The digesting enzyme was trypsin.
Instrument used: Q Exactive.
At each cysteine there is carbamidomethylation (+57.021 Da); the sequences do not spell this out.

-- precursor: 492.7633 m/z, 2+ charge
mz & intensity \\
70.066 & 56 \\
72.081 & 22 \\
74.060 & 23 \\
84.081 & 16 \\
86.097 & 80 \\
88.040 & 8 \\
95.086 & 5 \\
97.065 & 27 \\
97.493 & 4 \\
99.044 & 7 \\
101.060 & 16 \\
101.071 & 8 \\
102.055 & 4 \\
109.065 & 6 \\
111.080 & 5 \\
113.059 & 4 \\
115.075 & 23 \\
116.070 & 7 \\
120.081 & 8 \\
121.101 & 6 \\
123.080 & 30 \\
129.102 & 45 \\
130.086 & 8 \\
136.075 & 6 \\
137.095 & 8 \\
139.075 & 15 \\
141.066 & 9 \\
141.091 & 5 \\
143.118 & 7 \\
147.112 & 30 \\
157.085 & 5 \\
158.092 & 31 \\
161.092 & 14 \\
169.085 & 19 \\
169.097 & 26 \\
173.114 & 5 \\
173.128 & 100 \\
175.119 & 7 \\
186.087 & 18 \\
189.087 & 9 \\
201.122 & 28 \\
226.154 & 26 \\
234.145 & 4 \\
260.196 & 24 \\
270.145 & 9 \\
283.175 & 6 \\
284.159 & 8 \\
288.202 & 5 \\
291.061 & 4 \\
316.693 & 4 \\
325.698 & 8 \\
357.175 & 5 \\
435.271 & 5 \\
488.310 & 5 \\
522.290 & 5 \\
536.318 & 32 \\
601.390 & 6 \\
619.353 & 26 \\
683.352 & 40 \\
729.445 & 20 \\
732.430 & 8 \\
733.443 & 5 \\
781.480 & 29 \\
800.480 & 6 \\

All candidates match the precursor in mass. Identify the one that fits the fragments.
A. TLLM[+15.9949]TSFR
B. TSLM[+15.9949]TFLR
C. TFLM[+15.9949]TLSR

Which one? B, TSLM[+15.9949]TFLR.

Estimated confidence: confident, 99%
Matched peaks:
175.119: y1 +R
288.202: y2 +L
435.271: y3 +F
536.318: y4 +T
683.352: y5 +M[+15.9949]
189.087: b2 +TS
158.092: y1-NH3
619.353: y5-CH4SO
284.159: b3-H2O
74.060: a1
161.092: a2
86.097: L/I immonium
120.081: F immonium